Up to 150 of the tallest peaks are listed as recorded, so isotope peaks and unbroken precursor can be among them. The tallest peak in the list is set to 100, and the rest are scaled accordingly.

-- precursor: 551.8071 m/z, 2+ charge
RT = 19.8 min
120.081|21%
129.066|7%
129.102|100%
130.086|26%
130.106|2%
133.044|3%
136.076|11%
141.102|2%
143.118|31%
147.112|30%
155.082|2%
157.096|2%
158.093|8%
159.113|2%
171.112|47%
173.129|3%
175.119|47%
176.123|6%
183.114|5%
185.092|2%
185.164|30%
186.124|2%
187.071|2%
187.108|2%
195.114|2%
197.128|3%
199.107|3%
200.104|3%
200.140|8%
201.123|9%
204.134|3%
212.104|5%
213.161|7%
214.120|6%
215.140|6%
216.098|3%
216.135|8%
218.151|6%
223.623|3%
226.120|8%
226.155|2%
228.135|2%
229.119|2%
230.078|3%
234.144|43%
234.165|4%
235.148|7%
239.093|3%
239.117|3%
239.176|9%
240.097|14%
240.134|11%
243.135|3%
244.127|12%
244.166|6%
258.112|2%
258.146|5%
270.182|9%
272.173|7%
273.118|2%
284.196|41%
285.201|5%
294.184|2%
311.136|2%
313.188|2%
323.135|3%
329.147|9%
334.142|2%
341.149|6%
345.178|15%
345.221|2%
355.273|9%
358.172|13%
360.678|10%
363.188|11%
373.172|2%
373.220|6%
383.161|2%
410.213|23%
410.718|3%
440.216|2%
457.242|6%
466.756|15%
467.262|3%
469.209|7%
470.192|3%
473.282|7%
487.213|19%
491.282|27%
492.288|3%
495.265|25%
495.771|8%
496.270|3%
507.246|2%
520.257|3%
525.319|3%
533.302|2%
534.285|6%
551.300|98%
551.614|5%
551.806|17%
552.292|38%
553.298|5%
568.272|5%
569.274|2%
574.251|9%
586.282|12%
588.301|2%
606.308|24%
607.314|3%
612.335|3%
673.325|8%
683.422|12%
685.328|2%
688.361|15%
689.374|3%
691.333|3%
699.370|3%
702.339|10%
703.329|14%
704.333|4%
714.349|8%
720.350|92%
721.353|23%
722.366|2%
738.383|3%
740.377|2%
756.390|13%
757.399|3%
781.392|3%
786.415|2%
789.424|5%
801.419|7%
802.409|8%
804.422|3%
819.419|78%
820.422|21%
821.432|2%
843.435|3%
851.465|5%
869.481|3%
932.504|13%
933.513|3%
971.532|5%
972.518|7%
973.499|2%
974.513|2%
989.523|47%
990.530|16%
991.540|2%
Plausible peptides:
1) LGLVNDKESK (confidence 0.99)
Modified residues: none
Elemental formula: C47H83N13O17
Precursor mass error: -3.0 ppm
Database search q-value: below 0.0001
Species: Mus musculus
Neutral mass: 1101.600 Da
Order not shown by the fragments: none
Annotated peaks: y1 147.112 | y2 234.144 | y3 363.188 | y4 491.282 | y5 606.308 | y6 720.350 | y6 2+ 360.678 | y7 819.419 | y7 2+ 410.213 | y8 932.504 | y8 2+ 466.756 | y9 989.523 | y9 2+ 495.265 | b2 171.112 | b3 284.196 | b6 612.335 | y1-H2O 129.102 | y1-NH3 130.086 | y2-H2O 216.135 | y3-H2O 345.178 | y5-H2O 588.301 | y6-H2O 702.339 | y6-NH3 703.329 | b8-H2O 851.465 | a2 143.118 | precursor 2+ 551.806 | LV-CO internal 185.164 | VN-CO internal 186.124 | LV internal 213.161 | VN internal 214.120 | ND internal 230.078 | KE-H2O internal 240.134 | DK internal 244.127 | KE internal 258.146 | GLV internal 270.182 | VND internal 329.147 | NDK internal 358.172 | DKE internal 373.172 | VNDK internal 457.242 | NDKE internal 487.213 | y1-H2O isotope 130.106 | y2 isotope 235.148 | b3 isotope 285.201 | y7 2+ isotope 410.718 | y8 2+ isotope 467.262 | y4 isotope 492.288 | y5 isotope 607.314 | y6-NH3 isotope 704.333 | y6 isotope 721.353 | y7 isotope 820.422 | y7 2nd isotope 821.432 | y8 isotope 933.513 | y9 isotope 990.530 | y9 2nd isotope 991.540

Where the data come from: The origin of the sample is Mus musculus. Experimental condition: material: male germ cells; time: round spermatids; fraction: fraction 1. The proteins underwent trypsin digestion. Fragment spectra were generated by HCD and measured on Q Exactive HF.